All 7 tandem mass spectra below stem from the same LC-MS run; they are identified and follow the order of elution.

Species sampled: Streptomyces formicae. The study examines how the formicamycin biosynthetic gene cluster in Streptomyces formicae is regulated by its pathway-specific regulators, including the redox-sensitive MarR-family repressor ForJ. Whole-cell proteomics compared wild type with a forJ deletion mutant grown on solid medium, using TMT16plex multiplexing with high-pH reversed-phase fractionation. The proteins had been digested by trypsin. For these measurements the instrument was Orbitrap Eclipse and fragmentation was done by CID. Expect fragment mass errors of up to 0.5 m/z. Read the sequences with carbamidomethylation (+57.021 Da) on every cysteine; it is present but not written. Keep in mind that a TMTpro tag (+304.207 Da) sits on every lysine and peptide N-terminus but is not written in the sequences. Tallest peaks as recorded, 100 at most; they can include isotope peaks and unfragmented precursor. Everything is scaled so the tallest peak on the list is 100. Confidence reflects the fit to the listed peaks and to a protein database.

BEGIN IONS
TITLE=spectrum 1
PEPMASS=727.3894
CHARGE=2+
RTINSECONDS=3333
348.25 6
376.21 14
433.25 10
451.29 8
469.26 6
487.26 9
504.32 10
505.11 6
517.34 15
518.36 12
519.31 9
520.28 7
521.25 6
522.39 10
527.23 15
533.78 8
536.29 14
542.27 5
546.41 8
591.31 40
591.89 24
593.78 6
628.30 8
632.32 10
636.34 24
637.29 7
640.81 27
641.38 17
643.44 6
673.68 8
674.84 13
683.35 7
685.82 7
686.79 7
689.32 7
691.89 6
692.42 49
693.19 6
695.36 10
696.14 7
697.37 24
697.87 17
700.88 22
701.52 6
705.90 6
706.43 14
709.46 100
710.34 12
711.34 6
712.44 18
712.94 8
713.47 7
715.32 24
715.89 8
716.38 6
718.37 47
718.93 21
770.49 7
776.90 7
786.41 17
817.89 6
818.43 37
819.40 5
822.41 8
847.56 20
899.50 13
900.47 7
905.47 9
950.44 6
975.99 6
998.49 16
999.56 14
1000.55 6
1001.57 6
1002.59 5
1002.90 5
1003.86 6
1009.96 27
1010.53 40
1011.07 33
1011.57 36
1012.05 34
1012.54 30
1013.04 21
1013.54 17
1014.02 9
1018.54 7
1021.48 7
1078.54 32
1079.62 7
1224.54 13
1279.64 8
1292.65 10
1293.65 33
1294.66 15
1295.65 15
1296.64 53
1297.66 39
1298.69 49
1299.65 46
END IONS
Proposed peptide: AGAQGESLNFR
Match confidence: 90%
Also possible: n/a
Mods: only the fixed ones | Monoisotopic mass: 1452.7646 Da | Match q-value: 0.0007 | Precursor neutral mass: 1452.764 Da | Order not shown by the fragments: N9-F10
Marked peaks: 718.37 precursor-18^2, 818.43 b6, 1078.54 y10, 636.34 y5, 376.21 b1, 504.32 b3, 632.32 b4, 433.25 b2, 905.47 b7, 1279.64 b10, 822.41 y7, 1021.48 y9, 689.32 b5, 1079.62 y10 M+1, 1018.54 b8, 637.29 y5 M+1, 348.25 a1, 1001.57 b8-17, 950.44 y8, 819.40 b6 M+1

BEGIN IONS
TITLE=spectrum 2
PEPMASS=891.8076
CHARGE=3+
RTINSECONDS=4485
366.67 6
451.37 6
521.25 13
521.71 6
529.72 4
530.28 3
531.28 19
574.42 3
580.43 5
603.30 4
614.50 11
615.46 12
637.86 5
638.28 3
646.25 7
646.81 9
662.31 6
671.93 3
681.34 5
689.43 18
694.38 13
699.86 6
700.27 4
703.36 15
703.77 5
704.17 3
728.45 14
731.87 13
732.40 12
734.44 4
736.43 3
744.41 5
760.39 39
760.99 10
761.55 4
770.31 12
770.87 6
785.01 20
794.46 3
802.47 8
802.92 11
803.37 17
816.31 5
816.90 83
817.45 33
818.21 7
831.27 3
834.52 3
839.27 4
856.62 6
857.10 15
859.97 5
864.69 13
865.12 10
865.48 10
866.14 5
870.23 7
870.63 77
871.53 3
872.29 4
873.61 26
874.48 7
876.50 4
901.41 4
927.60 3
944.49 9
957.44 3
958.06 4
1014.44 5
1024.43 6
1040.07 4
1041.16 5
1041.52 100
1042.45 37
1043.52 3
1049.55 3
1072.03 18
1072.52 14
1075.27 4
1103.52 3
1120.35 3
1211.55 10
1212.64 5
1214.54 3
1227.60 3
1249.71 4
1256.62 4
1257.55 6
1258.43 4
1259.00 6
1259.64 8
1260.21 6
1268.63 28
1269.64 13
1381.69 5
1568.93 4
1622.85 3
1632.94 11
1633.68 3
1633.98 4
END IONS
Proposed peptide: RGVDIVNM[Oxidation]SIGGLPALNDGNNAR
Match confidence: 99%
Also possible: n/a
Mods: oxidation on M8 | Monoisotopic mass: 2672.3989 Da | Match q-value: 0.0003 | Precursor neutral mass: 2672.401 Da | Order not shown by the fragments: R1-D4, I5-S9, G12-L13, G19-R23
Marked peaks: 1041.52 y10, 816.90 b13^2, 760.39 y7, 1042.45 y10 M+1, 1268.63 y13, 873.61 y8, 531.28 y5, 1072.03 b18^2, 703.36 b10^2, 1269.64 y13 M+1, 521.25 y10^2, 731.87 b11^2, 732.40 b4, 1632.94 b13, 1211.55 y12, 646.81 b9^2, 944.49 y9, 874.48 y8 M+1, 646.25 y6, 1212.64 y12 M+1, 1381.69 y14, 927.60 b6-17

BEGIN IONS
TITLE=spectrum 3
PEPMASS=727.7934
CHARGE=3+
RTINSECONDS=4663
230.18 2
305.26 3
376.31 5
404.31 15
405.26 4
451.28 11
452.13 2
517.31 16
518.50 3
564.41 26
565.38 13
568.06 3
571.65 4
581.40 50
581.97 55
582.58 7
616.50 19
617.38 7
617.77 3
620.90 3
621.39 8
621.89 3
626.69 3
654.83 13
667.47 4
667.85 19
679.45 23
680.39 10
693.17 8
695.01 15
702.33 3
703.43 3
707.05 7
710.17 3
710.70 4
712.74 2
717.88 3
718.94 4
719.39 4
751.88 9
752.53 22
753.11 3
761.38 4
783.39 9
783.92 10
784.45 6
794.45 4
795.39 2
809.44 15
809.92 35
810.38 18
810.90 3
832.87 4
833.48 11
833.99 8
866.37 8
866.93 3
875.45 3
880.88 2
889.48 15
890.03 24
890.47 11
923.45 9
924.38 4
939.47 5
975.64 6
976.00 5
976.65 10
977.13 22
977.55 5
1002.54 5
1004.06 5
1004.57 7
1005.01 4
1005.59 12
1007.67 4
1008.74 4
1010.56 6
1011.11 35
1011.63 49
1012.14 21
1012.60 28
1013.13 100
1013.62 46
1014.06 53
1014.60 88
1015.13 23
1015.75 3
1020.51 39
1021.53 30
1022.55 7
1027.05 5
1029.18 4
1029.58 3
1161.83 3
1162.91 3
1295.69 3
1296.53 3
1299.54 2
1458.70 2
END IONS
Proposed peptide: VLVIKPEDDLK
Match confidence: 99%
Also possible: n/a
Mods: only the fixed ones | Monoisotopic mass: 2180.3602 Da | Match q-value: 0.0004 | Precursor neutral mass: 2180.358 Da | Order not shown by the fragments: I4-K5
Marked peaks: 581.40 b5^2, 1020.51 y6, 809.92 b9^2, 1021.53 y6 M+1, 564.41 y2, 890.03 y10^2, 679.45 y3, 616.50 b3, 517.31 b2, 404.31 b1, 565.38 y2 M+1, 833.48 y9^2, 451.28 y1, 783.92 y8^2, 680.39 y3 M+1, 751.88 b8^2, 923.45 y5, 866.37 b10^2, 617.38 b3 M+1, 1002.54 y6-18, 376.31 a1, 924.38 y5 M+1, 405.26 b1 M+1, 794.45 y4, 1161.83 b5, 518.50 b2 M+1, 1162.91 b5 M+1, 452.13 y1 M+1

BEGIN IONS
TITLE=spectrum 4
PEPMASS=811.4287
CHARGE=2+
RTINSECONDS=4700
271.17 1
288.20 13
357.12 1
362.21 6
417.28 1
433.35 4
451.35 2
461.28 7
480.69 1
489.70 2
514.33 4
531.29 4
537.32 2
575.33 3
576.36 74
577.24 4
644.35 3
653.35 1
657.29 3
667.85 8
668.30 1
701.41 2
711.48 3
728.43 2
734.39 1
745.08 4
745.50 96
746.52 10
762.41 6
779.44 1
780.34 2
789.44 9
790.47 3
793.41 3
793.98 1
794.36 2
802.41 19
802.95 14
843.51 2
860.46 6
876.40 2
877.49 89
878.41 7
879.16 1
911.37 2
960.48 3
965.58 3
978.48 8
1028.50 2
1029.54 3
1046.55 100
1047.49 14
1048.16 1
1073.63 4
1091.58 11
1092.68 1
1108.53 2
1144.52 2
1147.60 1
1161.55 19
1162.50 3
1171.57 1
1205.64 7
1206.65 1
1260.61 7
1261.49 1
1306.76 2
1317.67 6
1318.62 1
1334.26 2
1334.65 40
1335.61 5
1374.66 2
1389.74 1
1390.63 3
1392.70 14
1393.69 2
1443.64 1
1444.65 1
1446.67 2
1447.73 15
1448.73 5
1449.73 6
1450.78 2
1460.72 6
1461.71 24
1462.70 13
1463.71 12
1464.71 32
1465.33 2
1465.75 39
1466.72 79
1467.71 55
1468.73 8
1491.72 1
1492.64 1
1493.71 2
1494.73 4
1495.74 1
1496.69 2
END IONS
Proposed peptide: GVDWDTLNEIR
Match confidence: 99%
Also possible: n/a
Mods: only the fixed ones | Monoisotopic mass: 1620.8432 Da | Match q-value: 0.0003 | Precursor neutral mass: 1620.843 Da | Order not shown by the fragments: none
Marked peaks: 1046.55 y8, 745.50 y6, 877.49 b5, 576.36 b3, 1334.65 b9, 1161.55 y9, 802.41 precursor-18^2, 1447.73 b10, 1047.49 y8 M+1, 288.20 y2, 1091.58 b7, 746.52 y6 M+1, 978.48 b6, 461.28 b2, 1205.64 b8, 878.41 b5 M+1, 1260.61 y10, 1317.67 b9-17, 860.46 y7, 762.41 b4, 362.21 b1, 1448.73 b10 M+1, 1335.61 b9 M+1, 577.24 b3 M+1, 1073.63 b7-18, 531.29 y4, 433.35 a2, 514.33 y4-17, 644.35 y5, 1029.54 y8-17, 960.48 b6-18, 1162.50 y9 M+1, 1306.76 a9, 728.43 y6-17, 1206.65 b8 M+1, 1092.68 b7 M+1, 1318.62 b9-17 M+1, 1261.49 y10 M+1, 417.28 y3

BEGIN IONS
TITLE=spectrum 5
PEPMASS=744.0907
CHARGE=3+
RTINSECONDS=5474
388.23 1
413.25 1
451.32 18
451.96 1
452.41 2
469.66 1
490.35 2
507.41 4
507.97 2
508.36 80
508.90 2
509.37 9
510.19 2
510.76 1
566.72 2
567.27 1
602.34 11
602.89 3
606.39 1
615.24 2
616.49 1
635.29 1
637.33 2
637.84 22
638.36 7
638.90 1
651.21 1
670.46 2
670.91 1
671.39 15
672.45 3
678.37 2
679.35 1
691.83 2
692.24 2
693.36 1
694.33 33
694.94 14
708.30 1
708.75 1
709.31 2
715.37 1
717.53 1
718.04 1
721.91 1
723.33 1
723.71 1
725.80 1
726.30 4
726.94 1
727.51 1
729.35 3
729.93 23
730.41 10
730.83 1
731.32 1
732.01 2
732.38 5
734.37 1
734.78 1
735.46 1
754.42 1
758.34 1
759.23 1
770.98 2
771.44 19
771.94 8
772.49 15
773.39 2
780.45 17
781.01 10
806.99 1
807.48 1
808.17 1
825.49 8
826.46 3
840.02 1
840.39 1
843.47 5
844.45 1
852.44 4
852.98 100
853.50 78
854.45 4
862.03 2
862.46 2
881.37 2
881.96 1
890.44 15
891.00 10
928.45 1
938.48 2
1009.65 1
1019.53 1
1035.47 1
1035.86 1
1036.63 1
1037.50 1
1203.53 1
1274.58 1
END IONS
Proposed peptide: DENGTVVLAAIATYGK
Match confidence: 90%
Also possible: n/a
Mods: only the fixed ones | Monoisotopic mass: 2229.2502 Da | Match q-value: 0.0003 | Precursor neutral mass: 2229.250 Da | Order not shown by the fragments: D1-A9
Marked peaks: 852.98 b14-18^2, 508.36 y2, 694.33 b11^2, 729.93 b12^2, 637.84 b10^2, 771.44 b13-18^2, 451.32 y1, 780.45 b13^2, 671.39 y3, 772.49 y4, 890.44 b15^2, 602.34 b9^2, 825.49 y5-18, 843.47 y5, 672.45 y3 M+1, 773.39 y4 M+1, 862.03 b14^2, 490.35 y2-18, 844.45 y5 M+1

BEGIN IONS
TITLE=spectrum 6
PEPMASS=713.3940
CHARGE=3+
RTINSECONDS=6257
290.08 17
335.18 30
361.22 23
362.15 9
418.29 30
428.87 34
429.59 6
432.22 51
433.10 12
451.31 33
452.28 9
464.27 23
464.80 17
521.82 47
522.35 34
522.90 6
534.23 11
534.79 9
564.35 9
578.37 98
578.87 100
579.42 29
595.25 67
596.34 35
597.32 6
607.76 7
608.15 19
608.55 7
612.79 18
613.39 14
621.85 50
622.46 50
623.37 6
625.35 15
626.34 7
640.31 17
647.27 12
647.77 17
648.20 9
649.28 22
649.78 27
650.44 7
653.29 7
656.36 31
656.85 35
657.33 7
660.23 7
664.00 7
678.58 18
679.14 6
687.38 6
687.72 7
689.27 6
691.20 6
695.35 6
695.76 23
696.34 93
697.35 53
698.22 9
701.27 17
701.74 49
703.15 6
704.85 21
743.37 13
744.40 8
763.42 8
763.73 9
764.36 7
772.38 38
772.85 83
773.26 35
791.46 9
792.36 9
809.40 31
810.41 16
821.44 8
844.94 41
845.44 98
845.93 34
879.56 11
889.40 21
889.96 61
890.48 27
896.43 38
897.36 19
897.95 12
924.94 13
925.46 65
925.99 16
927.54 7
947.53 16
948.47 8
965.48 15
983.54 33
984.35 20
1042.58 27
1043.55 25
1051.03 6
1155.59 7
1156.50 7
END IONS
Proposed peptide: LPLDLADLSSLTYAADR
Match confidence: 99%
Also possible: n/a
Mods: only the fixed ones | Monoisotopic mass: 2137.1591 Da | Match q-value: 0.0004 | Precursor neutral mass: 2137.160 Da | Order not shown by the fragments: P2-D4, L5-A6, D16-R17
Marked peaks: 578.37 b8^2, 696.34 y6, 772.85 b12^2, 595.25 y5, 925.46 b15^2, 889.96 b14^2, 697.35 y6 M+1, 432.22 y4, 621.85 b9^2, 844.94 b13-18^2, 896.43 y8, 983.54 y9, 656.36 b10-18^2, 809.40 y7, 418.29 b1, 1042.58 b7, 361.22 y3, 984.35 y9 M+1, 897.36 y8 M+1, 290.08 y2, 810.41 y7 M+1, 965.48 y9-18, 743.37 b4, 433.10 y4 M+1, 763.42 b12-18^2, 744.40 b4 M+1, 927.54 b6, 1155.59 b8

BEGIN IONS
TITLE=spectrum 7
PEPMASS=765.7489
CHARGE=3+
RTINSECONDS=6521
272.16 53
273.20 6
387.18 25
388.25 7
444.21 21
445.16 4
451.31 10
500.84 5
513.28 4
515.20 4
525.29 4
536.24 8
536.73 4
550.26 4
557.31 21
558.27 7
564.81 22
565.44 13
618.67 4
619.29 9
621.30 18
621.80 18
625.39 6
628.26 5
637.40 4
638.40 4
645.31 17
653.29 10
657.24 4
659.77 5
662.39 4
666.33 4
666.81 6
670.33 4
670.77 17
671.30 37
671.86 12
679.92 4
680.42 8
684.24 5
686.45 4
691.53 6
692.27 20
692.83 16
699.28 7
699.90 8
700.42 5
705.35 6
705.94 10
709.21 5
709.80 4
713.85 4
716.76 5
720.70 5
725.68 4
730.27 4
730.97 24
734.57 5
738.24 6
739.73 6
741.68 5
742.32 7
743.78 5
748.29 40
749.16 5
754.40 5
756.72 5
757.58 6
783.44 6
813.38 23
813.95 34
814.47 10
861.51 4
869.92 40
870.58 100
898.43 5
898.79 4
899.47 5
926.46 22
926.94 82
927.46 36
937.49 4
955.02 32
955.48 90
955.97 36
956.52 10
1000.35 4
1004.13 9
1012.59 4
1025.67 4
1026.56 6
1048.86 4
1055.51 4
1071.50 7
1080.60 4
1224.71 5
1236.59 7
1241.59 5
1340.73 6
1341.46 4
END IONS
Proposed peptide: DFAYGAAAGLVGDLLLGDPR
Match confidence: 99%
Also possible: n/a
Mods: only the fixed ones | Monoisotopic mass: 2294.2231 Da | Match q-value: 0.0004 | Precursor neutral mass: 2294.225 Da | Order not shown by the fragments: D1-A3, G5-A8, P19-R20
Marked peaks: 955.48 y9, 926.94 b16^2, 272.16 y2, 869.92 b15^2, 748.29 y16^2, 671.30 b11^2, 955.02 b17^2, 387.18 y3, 813.38 b14^2, 564.81 b9^2, 557.31 y5, 444.21 y4, 621.30 b10^2, 653.29 y6-17, 558.27 y5 M+1, 1071.50 b8, 388.25 y3 M+1, 1340.73 b11, 783.44 y7, 898.43 y8, 1224.71 y12, 1241.59 b10, 670.33 y6, 638.40 b3, 937.49 y9-18, 445.16 y4 M+1